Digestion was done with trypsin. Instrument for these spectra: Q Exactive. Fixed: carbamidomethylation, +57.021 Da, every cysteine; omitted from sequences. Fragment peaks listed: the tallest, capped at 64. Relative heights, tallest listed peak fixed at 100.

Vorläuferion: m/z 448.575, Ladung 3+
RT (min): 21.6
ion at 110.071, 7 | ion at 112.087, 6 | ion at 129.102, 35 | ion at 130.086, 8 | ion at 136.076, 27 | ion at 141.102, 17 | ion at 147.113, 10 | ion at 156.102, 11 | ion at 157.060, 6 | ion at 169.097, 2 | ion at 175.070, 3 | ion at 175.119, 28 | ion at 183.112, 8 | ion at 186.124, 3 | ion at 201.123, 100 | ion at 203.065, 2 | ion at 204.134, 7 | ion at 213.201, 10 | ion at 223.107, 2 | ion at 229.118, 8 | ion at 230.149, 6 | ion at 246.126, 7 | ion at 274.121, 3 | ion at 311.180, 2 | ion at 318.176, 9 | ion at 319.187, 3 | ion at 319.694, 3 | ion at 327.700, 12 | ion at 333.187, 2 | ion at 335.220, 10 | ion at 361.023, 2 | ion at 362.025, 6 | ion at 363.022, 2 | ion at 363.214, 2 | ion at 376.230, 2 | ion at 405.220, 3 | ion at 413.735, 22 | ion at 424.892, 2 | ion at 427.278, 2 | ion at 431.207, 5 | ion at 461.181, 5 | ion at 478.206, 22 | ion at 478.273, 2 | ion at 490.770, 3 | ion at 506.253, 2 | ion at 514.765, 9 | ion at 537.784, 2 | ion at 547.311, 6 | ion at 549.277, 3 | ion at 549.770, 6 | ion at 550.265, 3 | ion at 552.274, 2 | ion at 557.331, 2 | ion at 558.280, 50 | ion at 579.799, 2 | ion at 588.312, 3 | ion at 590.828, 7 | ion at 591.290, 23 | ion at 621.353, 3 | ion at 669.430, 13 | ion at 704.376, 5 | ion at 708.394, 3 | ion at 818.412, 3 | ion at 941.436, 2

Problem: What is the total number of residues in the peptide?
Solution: It contains 12 residues.

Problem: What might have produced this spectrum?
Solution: {"APTKQNLLCNGK": "very strong, 99%"}

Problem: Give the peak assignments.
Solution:
y1-H2O	129.102
y5	591.290
y4	478.206
a2	141.102
y1	147.113
y3	318.176
y1-NH3	130.086
y2	204.134
y4-NH3	461.181
y6	704.376
y10 2+	588.312
y7	818.412
y2-H2O	186.124
y9 2+	537.784
y11 3+	424.892
y10-NH3 2+	579.799
b2	169.097